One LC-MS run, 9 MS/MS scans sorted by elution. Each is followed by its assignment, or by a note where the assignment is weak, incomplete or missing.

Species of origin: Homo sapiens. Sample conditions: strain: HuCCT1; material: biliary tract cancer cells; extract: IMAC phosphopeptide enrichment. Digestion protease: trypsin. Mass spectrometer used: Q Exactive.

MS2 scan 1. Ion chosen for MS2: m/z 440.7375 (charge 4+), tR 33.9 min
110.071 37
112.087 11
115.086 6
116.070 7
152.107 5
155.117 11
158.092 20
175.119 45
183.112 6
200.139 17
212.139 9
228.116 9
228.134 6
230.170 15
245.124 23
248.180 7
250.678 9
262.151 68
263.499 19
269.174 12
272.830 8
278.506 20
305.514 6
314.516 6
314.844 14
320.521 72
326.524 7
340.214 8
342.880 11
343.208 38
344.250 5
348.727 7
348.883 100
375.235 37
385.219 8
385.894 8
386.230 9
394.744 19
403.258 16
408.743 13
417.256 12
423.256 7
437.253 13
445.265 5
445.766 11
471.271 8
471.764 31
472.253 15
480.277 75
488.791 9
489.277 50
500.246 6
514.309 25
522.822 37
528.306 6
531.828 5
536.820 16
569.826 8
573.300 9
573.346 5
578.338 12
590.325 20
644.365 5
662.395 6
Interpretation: [TMT6plex]-RRPGHGS[Phospho]LTNISR
Match confidence: 0.99
Mods: a TMT 6/10/11-plex tag on the N-terminus and phosphorylation on S7
Chemical formula: C67[13C]4H124N26[15N]O23P
Bond coverage: 8 of 12
Source protein: SLIT-ROBO Rho GTPase-activating protein 1 (SRGAP1, Q7Z6B7)
Species: Homo sapiens
Fragment assignments: 110.071 H immonium, 112.087 R-NH3 immonium, 158.092 y1-NH3, 175.119 y1, 200.139 internal-NI-CO, 228.134 internal-NI, 230.170 cleaved tag, 245.124 y2-NH3, 262.151 y2, 278.506 b5 3+, 340.214 b4-NH3 2+, 348.727 b4 2+, 375.235 y3, 408.743 b5-NH3 2+, 417.256 b5 2+, 437.253 b6-NH3 2+, 445.766 b6 2+, 471.271 y4-H2O, 472.253 y4-NH3, 480.277 b7-H3PO4 2+, 489.277 y4, 536.820 b8-H3PO4 2+, 573.300 y5-NH3, 590.325 y5, 644.365 b10-H3PO4 2+

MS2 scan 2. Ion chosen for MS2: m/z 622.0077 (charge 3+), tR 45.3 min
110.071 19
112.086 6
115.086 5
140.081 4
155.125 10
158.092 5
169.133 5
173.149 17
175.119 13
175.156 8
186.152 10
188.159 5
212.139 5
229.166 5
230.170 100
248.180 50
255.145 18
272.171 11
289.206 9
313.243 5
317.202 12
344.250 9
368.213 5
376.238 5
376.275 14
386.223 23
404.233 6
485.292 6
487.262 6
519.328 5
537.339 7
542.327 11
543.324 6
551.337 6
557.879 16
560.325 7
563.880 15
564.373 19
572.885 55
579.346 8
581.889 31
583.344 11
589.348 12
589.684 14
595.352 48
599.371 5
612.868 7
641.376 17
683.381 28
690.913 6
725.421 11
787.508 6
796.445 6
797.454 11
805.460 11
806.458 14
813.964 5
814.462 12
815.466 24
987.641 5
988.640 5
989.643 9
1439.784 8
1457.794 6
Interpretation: [TMT6plex]-SS[Phospho]VGPSK[TMT6plex]PVSQPR
Match confidence: 0.80
Competing matches: [TMT6plex]-SSVGPS[Phospho]K[TMT6plex]PVSQPR [0.20]
These differ only in where the modification sits.
Source protein: Spindlin-1 (SPIN1, Q9Y657)
Species: Homo sapiens
Fragment assignments for the leading candidate: 112.086 R-NH3 immonium, 158.092 y1-NH3, 175.119 y1, 230.170 cleaved tag, 255.145 y2-NH3, 272.171 y2, 289.206 a1, 317.202 b1, 386.223 b2-H3PO4, 485.292 b3-H3PO4, 487.262 y4, 542.327 b7-H3PO4 2+, 589.348 parent-H3PO4 3+, 589.684 parent-H3PO4 3+ isotope, 599.371 internal-GPSK[TMT6plex], 612.868 y9 2+, 641.376 y10 2+, 683.381 y6, 690.913 y11 2+, 725.421 y12-H3PO4 2+

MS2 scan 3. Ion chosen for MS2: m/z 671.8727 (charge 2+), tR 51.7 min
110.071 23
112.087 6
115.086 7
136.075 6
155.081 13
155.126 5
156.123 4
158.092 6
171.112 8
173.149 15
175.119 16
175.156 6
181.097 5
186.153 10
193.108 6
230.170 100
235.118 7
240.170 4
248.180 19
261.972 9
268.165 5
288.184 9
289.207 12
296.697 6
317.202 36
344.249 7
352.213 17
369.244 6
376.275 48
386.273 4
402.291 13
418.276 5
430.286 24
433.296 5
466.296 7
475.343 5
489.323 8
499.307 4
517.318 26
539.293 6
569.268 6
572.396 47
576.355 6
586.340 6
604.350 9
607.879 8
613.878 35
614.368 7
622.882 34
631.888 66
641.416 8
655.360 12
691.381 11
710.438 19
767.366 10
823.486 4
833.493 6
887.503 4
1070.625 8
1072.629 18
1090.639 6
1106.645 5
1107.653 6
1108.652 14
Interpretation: [TMT6plex]-SLSSS[Phospho]PVK[TMT6plex]
Match confidence: 0.98
Mods: a TMT 6/10/11-plex tag on the N-terminus, phosphorylation on S5 and a TMT 6/10/11-plex tag on K8
Chemical formula: C50[13C]8H102N11[15N]2O20P
Bond coverage: 7 of 7
Source protein: Cdc42 effector protein 4 (CDC42EP4, Q9H3Q1)
Species: Homo sapiens
Fragment assignments: 230.170 cleaved tag, 289.207 a1, 317.202 b1, 376.275 y1, 402.291 a2, 430.286 b2, 475.343 y2, 489.323 a3, 499.307 b3-H2O, 517.318 b3, 572.396 y3, 576.355 a4, 586.340 b4-H2O, 604.350 b4, 622.882 parent-H3PO4 2+, 641.416 y4-H3PO4

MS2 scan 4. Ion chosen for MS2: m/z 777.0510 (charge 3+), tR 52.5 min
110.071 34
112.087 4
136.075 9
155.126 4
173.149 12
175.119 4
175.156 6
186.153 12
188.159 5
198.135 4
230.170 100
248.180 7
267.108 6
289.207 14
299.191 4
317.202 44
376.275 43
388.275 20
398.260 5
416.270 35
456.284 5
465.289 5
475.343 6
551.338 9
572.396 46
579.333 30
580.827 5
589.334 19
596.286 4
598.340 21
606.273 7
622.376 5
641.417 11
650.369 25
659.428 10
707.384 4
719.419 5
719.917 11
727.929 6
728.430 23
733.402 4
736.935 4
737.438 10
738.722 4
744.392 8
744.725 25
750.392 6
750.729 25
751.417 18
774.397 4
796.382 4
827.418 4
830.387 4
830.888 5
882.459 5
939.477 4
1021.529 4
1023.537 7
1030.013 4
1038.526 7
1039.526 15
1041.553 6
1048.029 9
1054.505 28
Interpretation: [TMT6plex]-SVYATMGDHENRS[Phospho]PVK[TMT6plex]
Match confidence: 0.99
Mods: a TMT 6/10/11-plex tag on the N-terminus, phosphorylation on S13 and a TMT 6/10/11-plex tag on K16
Chemical formula: C91[13C]8H160N25[15N]2O33PS
Bond coverage: 12 of 15
Source protein: Msx2-interacting protein (SPEN, Q96T58)
Species: Homo sapiens
Fragment assignments: 110.071 H immonium, 112.087 R-NH3 immonium, 136.075 Y immonium, 230.170 cleaved tag, 267.108 internal-HE, 289.207 a1, 317.202 b1, 376.275 y1, 388.275 a2, 398.260 b2-H2O, 416.270 b2, 456.284 y6-H3PO4 2+, 475.343 y2, 551.338 a3, 572.396 y3, 579.333 b3, 589.334 y8-H3PO4 2+, 596.286 b9 2+, 622.376 a4, 641.417 y4-H3PO4, 650.369 b4, 733.402 b5-H2O, 744.392 parent-H3PO4 3+, 751.417 b5, 830.387 b13-H3PO4 2+, 830.888 b13-H3PO4 2+ isotope, 882.459 b6, 939.477 b7, 1054.505 b8

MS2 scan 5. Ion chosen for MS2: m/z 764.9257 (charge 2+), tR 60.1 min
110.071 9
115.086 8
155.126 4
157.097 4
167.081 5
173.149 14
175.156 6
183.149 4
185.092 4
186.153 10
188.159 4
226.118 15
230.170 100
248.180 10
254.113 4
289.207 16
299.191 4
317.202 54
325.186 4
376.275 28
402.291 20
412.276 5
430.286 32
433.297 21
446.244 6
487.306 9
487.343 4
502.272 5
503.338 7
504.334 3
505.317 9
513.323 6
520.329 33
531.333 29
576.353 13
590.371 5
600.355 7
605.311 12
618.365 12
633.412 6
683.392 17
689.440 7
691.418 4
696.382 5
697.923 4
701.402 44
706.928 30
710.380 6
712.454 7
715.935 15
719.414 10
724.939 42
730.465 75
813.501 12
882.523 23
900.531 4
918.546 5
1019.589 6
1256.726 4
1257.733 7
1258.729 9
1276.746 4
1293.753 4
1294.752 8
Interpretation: [TMT6plex]-SITST[Phospho]PLSGK[TMT6plex]
Match confidence: 0.98
Mods: a TMT 6/10/11-plex tag on the N-terminus, phosphorylation on T5 and a TMT 6/10/11-plex tag on K10
Chemical formula: C58[13C]8H116N13[15N]2O23P
Bond coverage: 9 of 9
Source protein: Ankycorbin (RAI14, Q9P0K7)
Species: Homo sapiens
Fragment assignments: 230.170 cleaved tag, 289.207 a1, 317.202 b1, 376.275 y1, 402.291 a2, 412.276 b2-H2O, 430.286 b2, 433.297 y2, 503.338 a3, 513.323 b3-H2O, 520.329 y3, 531.333 b3, 590.371 a4, 600.355 b4-H2O, 618.365 b4, 633.412 y4, 701.402 b5-H3PO4, 712.454 y5-H2O, 715.935 parent-H3PO4 2+, 730.465 y5, 813.501 y6-H3PO4, 900.531 y7-H3PO4

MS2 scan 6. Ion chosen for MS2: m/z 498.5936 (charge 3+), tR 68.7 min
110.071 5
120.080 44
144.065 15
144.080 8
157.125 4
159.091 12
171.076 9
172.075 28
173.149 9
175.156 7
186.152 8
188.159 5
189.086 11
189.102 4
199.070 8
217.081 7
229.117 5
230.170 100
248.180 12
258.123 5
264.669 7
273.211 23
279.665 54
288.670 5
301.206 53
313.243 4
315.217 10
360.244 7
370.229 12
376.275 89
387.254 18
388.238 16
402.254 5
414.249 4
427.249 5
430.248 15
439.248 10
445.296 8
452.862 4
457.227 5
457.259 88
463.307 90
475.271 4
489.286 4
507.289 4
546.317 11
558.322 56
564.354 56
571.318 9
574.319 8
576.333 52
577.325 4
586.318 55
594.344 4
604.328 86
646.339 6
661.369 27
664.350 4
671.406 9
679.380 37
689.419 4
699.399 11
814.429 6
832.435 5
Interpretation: [TMT6plex]-ASS[Phospho]FLDTSK[TMT6plex]
Match confidence: 0.99
Mods: a TMT 6/10/11-plex tag on the N-terminus, phosphorylation on S3 and a TMT 6/10/11-plex tag on K9
Chemical formula: C57[13C]8H107N12[15N]2O23P
Bond coverage: 6 of 8
Source protein: DmX-like protein 1 (DMXL1, Q9Y485)
Species: Homo sapiens
Fragment assignments: 120.080 F immonium, 171.076 internal-TS-H2O, 189.086 internal-TS, 199.070 internal-DT-H2O, 217.081 internal-DT, 229.117 internal-LD, 230.170 cleaved tag, 273.211 a1, 301.206 b1, 360.244 a2, 370.229 b2-H2O, 376.275 y1, 388.238 b2, 445.296 y2-H2O, 457.259 b3-H3PO4, 463.307 y2, 564.354 y3, 604.328 b4-H3PO4, 661.369 y4-H2O, 679.380 y4, 832.435 b6-H3PO4

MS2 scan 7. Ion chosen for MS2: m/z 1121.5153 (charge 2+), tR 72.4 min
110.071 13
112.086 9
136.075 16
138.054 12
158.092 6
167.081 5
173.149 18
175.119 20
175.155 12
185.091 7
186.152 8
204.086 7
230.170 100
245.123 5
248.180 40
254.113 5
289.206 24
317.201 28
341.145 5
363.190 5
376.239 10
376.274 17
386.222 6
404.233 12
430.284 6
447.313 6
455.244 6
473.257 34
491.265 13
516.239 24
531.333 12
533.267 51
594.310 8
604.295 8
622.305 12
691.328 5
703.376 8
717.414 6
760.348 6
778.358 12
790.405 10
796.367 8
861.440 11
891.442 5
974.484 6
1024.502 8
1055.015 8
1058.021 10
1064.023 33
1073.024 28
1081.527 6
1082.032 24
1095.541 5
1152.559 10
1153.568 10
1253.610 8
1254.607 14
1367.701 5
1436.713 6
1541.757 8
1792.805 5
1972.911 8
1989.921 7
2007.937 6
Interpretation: [TMT6plex]-SSSMS[Phospho]SLTGAYASGIPSSSR
Match confidence: 0.50
Competing matches: [TMT6plex]-SSSMSS[Phospho]LTGAYASGIPSSSR [0.30]; [TMT6plex]-SSSMSSLT[Phospho]GAYASGIPSSSR [0.15]
These differ only in where the modification sits.
Source protein: Nuclear envelope pore membrane protein POM 121 (POM121, Q96HA1)
Species: Homo sapiens
Fragment assignments for the leading candidate: 112.086 R-NH3 immonium, 136.075 Y immonium, 158.092 y1-NH3, 167.081 internal-PS-H2O, 175.119 y1, 185.091 internal-PS, 230.170 cleaved tag, 245.123 y2-NH3, 289.206 a1, 317.201 b1, 376.239 a2, 386.222 b2-H2O, 404.233 b2, 473.257 b3-H2O, 491.265 b3, 516.239 y5-NH3, 533.267 y5, 594.310 a4, 604.295 b4-H2O, 622.305 b4, 691.328 b5-H3PO4, 703.376 y7, 778.358 b6-H3PO4, 790.405 y8, 861.440 y9, 891.442 b7-H3PO4, 1024.502 y10, 1095.541 y11, 1152.559 y12, 1153.568 y12 isotope, 1253.610 y13

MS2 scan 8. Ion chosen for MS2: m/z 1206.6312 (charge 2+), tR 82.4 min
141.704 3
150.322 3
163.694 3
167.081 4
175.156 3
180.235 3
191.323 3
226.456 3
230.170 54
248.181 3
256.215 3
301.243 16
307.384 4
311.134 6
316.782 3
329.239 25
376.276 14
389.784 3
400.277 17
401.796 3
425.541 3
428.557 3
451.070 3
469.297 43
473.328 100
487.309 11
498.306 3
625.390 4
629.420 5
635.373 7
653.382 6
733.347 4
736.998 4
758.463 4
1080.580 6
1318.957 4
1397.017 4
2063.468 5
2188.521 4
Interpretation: [TMT6plex]-VAS[Phospho]PSPSGSVLFTDEGVPK[TMT6plex]
Match confidence: 0.75
Competing matches: [TMT6plex]-VASPS[Phospho]PSGSVLFTDEGVPK[TMT6plex] [0.20]
These differ only in where the modification sits.
Source protein: Isoform 2 of NADH dehydrogenase [ubiquinone] flavoprotein 3, mitochondrial (NDUFV3, P56181-2)
Species: Homo sapiens
Fragment assignments for the leading candidate: 230.170 cleaved tag, 301.243 a1, 329.239 b1, 376.276 y1, 400.277 b2, 469.297 b3-H3PO4, 473.328 y2, 629.420 y4, 653.382 b5-H3PO4, 733.347 b5-H2O, 758.463 y5, 1080.580 b10-H3PO4

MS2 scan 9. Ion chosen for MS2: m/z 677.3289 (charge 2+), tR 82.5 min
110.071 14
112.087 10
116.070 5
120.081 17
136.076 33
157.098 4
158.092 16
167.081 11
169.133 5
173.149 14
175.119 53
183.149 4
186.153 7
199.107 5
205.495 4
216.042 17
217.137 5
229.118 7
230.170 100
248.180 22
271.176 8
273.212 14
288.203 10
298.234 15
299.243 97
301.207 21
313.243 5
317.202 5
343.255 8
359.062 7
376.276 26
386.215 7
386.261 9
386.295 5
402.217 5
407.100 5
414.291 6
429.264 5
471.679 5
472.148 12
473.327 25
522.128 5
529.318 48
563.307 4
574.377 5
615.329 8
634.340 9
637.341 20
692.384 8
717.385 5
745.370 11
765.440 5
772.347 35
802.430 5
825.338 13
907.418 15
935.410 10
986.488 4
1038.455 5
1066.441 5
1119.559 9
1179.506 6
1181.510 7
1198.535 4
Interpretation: [TMT6plex]-ALDY[Phospho]YMLR
Match confidence: 0.75
Competing matches: [TMT6plex]-ALDYY[Phospho]MLR [0.20]
These differ only in where the modification sits.
Source protein: Talin-1 (TLN1, Q9Y490)
Species: Homo sapiens
Fragment assignments for the leading candidate: 112.087 R-NH3 immonium, 136.076 Y immonium, 158.092 y1-NH3, 175.119 y1, 216.042 Y(ph) immonium, 230.170 cleaved tag, 271.176 y2-NH3, 273.212 a1, 288.203 y2, 301.207 b1, 386.295 a2, 402.217 y3-NH3, 414.291 b2, 472.148 internal-LDY[Phospho], 522.128 internal-DY[Phospho]Y, 529.318 b3, 772.347 b4, 825.338 y5, 907.418 a5, 935.410 b5, 1038.455 a6, 1066.441 b6